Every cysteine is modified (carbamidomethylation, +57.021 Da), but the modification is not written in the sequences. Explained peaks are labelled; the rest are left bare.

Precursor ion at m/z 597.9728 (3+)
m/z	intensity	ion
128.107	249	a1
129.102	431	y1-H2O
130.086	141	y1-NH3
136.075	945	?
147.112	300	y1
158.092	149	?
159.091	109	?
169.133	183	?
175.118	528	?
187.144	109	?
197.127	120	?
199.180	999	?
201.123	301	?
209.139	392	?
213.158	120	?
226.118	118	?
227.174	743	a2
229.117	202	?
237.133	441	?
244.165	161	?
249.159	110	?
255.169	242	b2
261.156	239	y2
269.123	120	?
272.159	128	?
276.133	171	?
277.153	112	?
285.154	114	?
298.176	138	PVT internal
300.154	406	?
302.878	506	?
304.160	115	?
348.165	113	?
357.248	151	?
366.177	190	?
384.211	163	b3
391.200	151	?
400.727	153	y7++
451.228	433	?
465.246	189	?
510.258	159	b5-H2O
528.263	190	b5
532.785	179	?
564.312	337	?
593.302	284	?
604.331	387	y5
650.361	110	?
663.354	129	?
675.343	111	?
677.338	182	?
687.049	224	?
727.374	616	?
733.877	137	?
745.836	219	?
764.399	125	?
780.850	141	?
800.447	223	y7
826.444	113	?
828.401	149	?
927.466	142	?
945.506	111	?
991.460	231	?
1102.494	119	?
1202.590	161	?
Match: (ac)-LVESGFTTDPVTIENK
Reliability: highly likely
Next best: -
Chemical formula: C79H126N18O29; Calculated monoisotopic mass: 1790.8938 Da; Mass error: +1.5 ppm; Backbone bonds with an ion: 7 of 15; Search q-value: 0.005; Protein match: Immunoglobulin heavy constant mu (Ighm, P01872); Protein's organism: Mus musculus

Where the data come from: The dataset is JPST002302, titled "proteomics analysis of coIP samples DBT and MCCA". organism=Mus musculus. The sample: treatment: anti-MCCA antibody pull-down. For digestion, trypsin was used. Tandem mass spectra were obtained on Q Exactive by means of HCD fragmentation.